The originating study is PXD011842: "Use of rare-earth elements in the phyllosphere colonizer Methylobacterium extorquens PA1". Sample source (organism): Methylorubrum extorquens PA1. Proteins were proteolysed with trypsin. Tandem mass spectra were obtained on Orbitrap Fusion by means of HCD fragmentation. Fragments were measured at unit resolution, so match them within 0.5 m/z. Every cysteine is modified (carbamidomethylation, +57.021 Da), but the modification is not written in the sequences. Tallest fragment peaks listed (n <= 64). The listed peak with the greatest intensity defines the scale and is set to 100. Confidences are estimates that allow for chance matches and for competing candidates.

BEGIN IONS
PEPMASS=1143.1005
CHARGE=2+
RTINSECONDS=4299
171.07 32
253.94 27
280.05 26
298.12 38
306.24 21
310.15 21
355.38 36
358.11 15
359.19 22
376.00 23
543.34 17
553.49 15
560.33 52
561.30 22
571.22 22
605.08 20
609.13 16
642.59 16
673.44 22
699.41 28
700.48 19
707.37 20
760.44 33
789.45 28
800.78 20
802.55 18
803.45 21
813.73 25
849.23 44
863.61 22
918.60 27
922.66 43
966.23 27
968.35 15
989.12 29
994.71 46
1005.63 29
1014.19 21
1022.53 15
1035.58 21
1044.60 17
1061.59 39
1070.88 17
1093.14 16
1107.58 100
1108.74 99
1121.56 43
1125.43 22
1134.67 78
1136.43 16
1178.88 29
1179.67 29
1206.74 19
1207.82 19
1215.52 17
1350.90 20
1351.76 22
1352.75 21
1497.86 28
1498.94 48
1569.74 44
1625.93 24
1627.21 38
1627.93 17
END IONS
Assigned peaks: 560.33 [y6], 673.44 [y7 +L], 802.55 [y8 +E], 1107.58 [y11 +PAH], 1206.74 [y12 +V], 1350.90 [y14 +GS], 1497.86 [y15 +F], 1625.93 [y17 +GA], 813.73 [y17^2+], 849.23 [y18^2+ +A], 922.66 [y19^2+ +F], 966.23 [y20^2+ +S], 994.71 [y21^2+ +G], 298.12 [b3 +TPV], 355.38 [b4 +G], 863.61 [b18^2+], 543.34 [y6-17], 280.05 [b3-18], 571.22 [b6-18], 699.41 [b8-18], 1061.59 [b12-18], 171.07 [a2], 760.44 [a9]
Top candidate: TPVGSFAGAFGSVPAHELGATAIK, almost certain
Modified residues: none | Elemental formula: C104H161N27O31 | Calculated mass: 2284.1852 Da | Mass error: +0.6 ppm | Cleavages seen: 12 of 23 | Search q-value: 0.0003